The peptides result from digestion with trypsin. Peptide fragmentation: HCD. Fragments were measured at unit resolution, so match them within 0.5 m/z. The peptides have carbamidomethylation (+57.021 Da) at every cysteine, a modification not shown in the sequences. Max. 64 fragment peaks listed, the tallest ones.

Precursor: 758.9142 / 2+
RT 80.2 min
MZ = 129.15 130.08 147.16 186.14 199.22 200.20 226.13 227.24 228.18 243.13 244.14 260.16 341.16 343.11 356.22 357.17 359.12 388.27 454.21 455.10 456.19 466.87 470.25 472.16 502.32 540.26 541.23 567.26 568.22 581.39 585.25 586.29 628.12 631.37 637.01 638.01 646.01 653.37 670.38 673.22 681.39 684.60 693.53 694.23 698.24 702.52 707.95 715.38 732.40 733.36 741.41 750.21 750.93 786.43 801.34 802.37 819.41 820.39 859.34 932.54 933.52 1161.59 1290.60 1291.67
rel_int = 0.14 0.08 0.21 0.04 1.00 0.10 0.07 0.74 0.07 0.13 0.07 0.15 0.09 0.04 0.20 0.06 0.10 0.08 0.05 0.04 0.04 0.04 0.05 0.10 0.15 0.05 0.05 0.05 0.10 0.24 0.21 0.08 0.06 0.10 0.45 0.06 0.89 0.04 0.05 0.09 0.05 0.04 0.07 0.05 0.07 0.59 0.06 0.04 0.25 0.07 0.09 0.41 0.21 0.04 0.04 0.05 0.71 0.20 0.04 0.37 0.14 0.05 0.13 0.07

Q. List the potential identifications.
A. LLENDLSTENKLK
Estimated confidence: 99%

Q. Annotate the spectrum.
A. y_1-H2O at 129.15, y_1 at 147.16, a_2 at 199.22, b_2 at 227.24, y_2-NH3 at 243.13, y_2 at 260.16, b_3 at 356.22, b_3 13C at 357.17, y_3 at 388.27, y_8^2+ at 466.87, b_4 at 470.25, y_4 at 502.32, b_5-H2O at 567.26, b_5-NH3 at 568.22, y_10^2+ at 581.39, b_5 at 585.25, b_5 13C at 586.29, y_5 at 631.37, y_11-H2O^2+ at 637.01, y_11^2+ at 646.01, a_6 at 670.38, b_6-NH3 at 681.39, b_6 at 698.24, y_12^2+ at 702.52, y_6-NH3 at 715.38, y_6 at 732.40, y_6 13C at 733.36, prec-H2O^2+ at 750.21, y_7-H2O at 801.34, y_7-NH3 at 802.37, y_7 at 819.41, y_7 13C at 820.39, y_8 at 932.54, y_8 13C at 933.52, y_10 at 1161.59, y_11 at 1290.60, y_11 13C at 1291.67